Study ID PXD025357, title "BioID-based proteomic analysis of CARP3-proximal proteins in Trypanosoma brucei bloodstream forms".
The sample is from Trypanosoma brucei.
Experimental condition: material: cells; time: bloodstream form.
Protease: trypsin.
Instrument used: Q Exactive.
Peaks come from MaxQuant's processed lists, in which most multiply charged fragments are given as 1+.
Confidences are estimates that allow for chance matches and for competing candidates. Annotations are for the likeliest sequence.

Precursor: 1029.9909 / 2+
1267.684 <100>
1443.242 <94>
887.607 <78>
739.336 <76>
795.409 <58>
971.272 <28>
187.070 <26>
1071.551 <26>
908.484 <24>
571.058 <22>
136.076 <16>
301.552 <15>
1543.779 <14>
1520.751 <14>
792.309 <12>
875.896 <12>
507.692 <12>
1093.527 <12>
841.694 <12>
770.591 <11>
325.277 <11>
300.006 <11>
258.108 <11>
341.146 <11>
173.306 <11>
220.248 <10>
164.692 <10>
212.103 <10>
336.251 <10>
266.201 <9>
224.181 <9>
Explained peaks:
y11: 1267.684
y7: 795.409
y9: 1071.551
y8: 908.484
immonium Y: 136.076
y13: 1543.779
b7: 792.309
b3: 258.108
Possible identities:
* EAGEEFEPVYIGPHSLER [0.90]
Chemical formula: C92H135N23O31; Monoisotopic mass: 2057.9694 Da; Precursor mass error: -1.1 ppm; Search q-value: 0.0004; Species: Trypanosoma brucei; Observed mass: 2057.967 Da